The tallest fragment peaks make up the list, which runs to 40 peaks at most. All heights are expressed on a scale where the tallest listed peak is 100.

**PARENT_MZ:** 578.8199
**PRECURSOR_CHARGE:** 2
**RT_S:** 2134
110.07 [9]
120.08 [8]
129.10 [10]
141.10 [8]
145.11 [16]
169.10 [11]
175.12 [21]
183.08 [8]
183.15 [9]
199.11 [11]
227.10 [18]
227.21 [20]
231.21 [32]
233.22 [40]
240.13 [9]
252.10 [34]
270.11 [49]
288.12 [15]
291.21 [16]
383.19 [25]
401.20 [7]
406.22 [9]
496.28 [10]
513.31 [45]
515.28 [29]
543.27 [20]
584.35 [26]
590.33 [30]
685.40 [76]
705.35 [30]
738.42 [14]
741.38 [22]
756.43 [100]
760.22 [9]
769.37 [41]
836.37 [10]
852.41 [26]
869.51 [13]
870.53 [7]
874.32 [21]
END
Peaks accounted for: 175.12 [y1 +R], 513.31 [y5], 584.35 [y6 +A], 685.40 [y7 +T], 756.43 [y8 +A], 869.51 [y9 +L], 288.12 [b3 +(ac)-ASS], 401.20 [b4 +L], 741.38 [b8], 496.28 [y5-NH3], 738.42 [y8-H2O], 183.08 [b2-H2O], 270.11 [b3-H2O], 383.19 [b4-H2O], 141.10 [internal AP-CO], 169.10 [internal AP], 240.13 [internal APA]
Matches:
1) (ac)-ASSLATAPAAVR | secure, 99%
Modifications: acetylation on the N-terminus
Theoretical neutral mass: 1155.6248 Da

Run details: Organisms in this study: Triticum aestivum and Triticum turgidum subsp. durum. Sample conditions: material: wholemeal flour (grain); extract: total extractable protein (50% 1-propanol, Tris-HCl, DTT), tryptic peptides; itraq mix: control cultivar (114, 116) and ATI-silenced line (115, 117). For digestion, trypsin was used. The peptides were measured on Q Exactive HF.